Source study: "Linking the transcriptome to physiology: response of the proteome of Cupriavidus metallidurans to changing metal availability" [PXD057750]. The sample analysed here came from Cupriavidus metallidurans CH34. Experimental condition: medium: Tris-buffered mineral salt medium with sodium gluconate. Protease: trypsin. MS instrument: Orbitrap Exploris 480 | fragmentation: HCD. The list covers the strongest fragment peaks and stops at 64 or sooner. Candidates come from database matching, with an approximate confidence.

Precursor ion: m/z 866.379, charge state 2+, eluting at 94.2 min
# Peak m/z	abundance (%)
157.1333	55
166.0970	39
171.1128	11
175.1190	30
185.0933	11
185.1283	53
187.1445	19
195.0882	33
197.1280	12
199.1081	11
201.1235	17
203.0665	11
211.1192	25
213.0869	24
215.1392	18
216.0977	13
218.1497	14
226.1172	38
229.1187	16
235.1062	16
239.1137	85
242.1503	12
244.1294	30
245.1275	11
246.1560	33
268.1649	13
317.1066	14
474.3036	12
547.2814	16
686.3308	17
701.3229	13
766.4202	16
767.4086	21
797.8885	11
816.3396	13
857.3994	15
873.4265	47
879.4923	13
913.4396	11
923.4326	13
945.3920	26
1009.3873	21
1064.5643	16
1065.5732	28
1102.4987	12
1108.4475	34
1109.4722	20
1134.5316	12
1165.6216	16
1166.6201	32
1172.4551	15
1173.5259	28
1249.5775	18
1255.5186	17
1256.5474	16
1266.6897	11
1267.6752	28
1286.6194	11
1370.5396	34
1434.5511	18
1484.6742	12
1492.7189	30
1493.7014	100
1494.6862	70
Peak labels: a2 (157.1333); y1 (175.1190); b2 (185.1283); y2 (246.1560); y6-CH4SO (701.3229); y8-CH4SO (945.3920); y8 (1009.3873); y9-CH4SO (1108.4475); y9 (1172.4551); y10-CH4SO (1255.5186); y11 (1434.5511)
Proposed sequence: ALLDFYEDQM(ox)EDAR (90%)
Modified residues: oxidation on M10 | Monoisotopic mass: 1730.7458 Da | Protein: Isocitrate dehydrogenase [NADP] (icdA, Q1LGX5) | Protein positions: 233-246 | Precursor neutral mass: 1730.743 Da